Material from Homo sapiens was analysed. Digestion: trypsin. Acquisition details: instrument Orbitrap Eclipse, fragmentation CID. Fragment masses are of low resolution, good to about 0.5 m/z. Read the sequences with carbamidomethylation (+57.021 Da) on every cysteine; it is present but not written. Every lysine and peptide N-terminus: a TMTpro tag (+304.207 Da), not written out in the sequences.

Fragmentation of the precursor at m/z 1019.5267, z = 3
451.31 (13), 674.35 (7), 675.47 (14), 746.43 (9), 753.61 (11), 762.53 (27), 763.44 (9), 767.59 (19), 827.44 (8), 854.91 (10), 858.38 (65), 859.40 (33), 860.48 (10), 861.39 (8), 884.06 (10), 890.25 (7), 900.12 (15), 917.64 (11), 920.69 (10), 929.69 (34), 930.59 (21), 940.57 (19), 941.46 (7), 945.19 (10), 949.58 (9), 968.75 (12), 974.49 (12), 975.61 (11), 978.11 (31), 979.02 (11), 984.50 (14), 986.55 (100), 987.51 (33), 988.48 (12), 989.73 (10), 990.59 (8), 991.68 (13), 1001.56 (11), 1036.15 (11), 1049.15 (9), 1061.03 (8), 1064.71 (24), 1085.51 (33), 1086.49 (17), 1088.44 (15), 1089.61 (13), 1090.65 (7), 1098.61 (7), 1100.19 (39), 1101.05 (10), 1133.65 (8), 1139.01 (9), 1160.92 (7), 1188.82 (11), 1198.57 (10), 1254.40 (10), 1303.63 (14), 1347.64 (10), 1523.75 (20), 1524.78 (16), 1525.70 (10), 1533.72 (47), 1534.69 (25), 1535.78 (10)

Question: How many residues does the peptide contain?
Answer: A total of 25 residues.

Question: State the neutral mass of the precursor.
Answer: Computed: 3055.558 Da. Method: (m/z − 1.00728) × 3.

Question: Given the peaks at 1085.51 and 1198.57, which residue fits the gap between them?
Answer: A difference of 113.06 is observed; it matches leucine or isoleucine (L/I), residue mass 113.08.

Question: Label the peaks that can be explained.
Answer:
- y3 +FER, 451.31
- y6 +PYF, 858.38
- y9 +VGA, 1085.51
- y10 +I, 1198.57
- y13 +PDL, 1523.75
- y13^2, 762.53
- y15^2 +GW, 884.06
- y19^2, 1098.61
- b4, 675.47
- b5 +A, 746.43
- b7 +DL, 974.49
- b8 +N, 1088.44
- b11 +SDG, 1347.64
- b11^2, 674.35
- b12 +W, 1533.72
- b12^2, 767.59
- b17^2, 1036.15
- b18^2 +G, 1064.71
- b19^2 +A, 1100.19
- b22^2 +PYF, 1303.63
- y7 or b15^2, 929.69
- y8 or b16^2, 986.55
- y6 isotope, 859.40
- y9 isotope, 1086.49
- y13 isotope, 1524.78
- b12 isotope, 1534.69

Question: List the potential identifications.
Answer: SLAVADLNSDGWPDLIVGAPYFFER 0.99

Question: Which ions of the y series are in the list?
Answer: y3, y6, y9, y10, y13, y15 and y19.